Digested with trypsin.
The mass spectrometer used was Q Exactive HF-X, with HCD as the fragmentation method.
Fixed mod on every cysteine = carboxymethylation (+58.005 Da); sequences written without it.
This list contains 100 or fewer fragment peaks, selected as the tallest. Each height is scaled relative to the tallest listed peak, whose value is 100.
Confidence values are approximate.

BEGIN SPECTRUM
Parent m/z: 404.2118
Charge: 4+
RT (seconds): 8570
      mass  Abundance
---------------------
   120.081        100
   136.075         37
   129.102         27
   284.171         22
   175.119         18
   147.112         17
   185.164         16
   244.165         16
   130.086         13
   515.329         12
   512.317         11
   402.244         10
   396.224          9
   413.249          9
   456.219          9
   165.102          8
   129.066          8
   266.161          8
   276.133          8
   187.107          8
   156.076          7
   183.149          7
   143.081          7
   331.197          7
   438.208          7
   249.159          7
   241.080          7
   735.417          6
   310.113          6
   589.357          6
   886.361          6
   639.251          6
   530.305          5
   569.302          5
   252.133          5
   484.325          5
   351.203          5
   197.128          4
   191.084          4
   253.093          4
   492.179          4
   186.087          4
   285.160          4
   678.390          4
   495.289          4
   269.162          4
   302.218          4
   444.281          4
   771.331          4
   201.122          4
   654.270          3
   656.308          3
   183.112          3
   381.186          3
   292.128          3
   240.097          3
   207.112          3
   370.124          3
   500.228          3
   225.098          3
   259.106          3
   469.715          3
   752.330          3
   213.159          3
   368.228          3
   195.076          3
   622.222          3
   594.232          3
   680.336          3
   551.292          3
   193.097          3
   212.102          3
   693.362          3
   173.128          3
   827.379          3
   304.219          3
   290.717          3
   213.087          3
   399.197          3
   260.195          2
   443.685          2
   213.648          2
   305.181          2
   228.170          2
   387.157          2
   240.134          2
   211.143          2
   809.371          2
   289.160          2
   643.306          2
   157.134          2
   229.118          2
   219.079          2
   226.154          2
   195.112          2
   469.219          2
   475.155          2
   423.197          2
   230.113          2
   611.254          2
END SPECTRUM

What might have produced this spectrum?
#1 KVGQVFQEELGN(deam)HK (confidence 99%)

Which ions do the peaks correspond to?
- imm F, 120.081
- y(1)-H2O, 129.102
- y(2), 284.171
- y(1), 147.112
- y(1)-NH3, 130.086
- b(5), 512.317
- b(4)-NH3, 396.224
- b(4), 413.249
- y(4), 456.219
- y(2)-H2O, 266.161
- y(4)-H2O, 438.208
- internal-GN(deam)H, 310.113
- y(5), 569.302
- a(5), 484.325
- b(5)-NH3, 495.289
- y(3)-H2O, 381.186
- y(8)-NH3++, 469.715
- y(6)-H2O, 680.336
- y(7), 827.379
- y(3), 399.197
- b(2), 228.170
- b(2)-NH3, 211.143
- y(7)-H2O, 809.371
- y(8)-H2O++, 469.219
- internal-LGN(deam)H, 423.197

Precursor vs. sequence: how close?
The error is -1.7 ppm relative to the theoretical m/z of 404.2125.

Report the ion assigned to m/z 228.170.
The signal at m/z 228.170 corresponds to b(2), namely the first 2 residues (KV), charge 1+.